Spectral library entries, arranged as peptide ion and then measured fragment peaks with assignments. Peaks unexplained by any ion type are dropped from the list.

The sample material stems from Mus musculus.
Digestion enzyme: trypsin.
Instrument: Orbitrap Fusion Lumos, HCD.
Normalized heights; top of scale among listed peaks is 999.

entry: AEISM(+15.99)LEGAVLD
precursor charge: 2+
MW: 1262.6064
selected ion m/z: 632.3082
#Peak m/z|Relative|Ion
134.044|69|y1+
173.091|76|a2+
185.164|121|VL-CO internal
201.086|215|b2+
213.158|124|VL internal
228.133|113|GAV internal
235.073|106|SM(+15.99) internal
247.127|999|y2+
258.107|43|EGA internal
261.125|52|M(+15.99)L internal
300.154|43|LEG internal
314.169|78|b3+
330.146|53|ISM(+15.99)-H2O internal
341.217|46|GAVL internal
346.195|44|y3+
348.157|139|ISM(+15.99) internal
357.175|57|EGAV internal
371.190|52|LEGA internal
390.167|54|M(+15.99)LE internal
477.199|141|EISM(+15.99) internal
530.225|111|b5-H2O+
548.235|165|b5+
597.320|50|b6-CH4SO+
643.308|47|b6-H2O+
661.319|134|b6+
726.362|49|b7-CH4SO+
772.352|52|b7-H2O+
790.362|113|b7+
829.370|90|b8-H2O+
847.381|347|b8+
854.419|149|b9-CH4SO+
890.423|82|a9+
900.408|185|b9-H2O+
918.418|563|b9+
953.486|88|b10-CH4SO+
999.474|60|b10-H2O+
1017.485|137|b10+
Probability correct: 99%

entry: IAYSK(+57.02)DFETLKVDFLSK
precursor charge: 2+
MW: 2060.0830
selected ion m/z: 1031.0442
#Peak m/z|Relative|Ion
185.127|411|b2+
216.133|266|y2-H2O+
234.143|999|y2+
235.106|232|AY internal
263.101|218|DF internal
347.227|562|y3+
348.189|900|b3+
362.169|226|VDF internal
388.181|330|SK(+57.02)D internal
494.295|851|y4+
551.242|308|YSK(+57.02)D internal
609.320|707|y5+
708.388|605|y6+
735.363|741|b6+
813.933|275|y13++
836.482|683|y7+
857.449|326|y14++
857.948|428|y14++ isotope
882.428|355|b7+
938.981|476|y15++
949.563|318|y8+
974.498|267|y16++
974.999|414|y16++ isotope
1011.471|506|b8+
1022.034|221|p-H2O++
1050.612|657|y9+
1094.507|481|b9-H2O+
1112.519|555|b9+
1179.650|436|y10+
1207.588|313|b10-H2O+
1208.600|316|b10-H2O+ isotope
1225.602|514|b10+
1326.721|615|y11+
1441.746|876|y12+
1452.760|214|b12+
1567.787|325|b13+
1568.793|466|b13+ isotope
1626.860|284|y13+
1713.889|423|y14+
Probability correct: 90%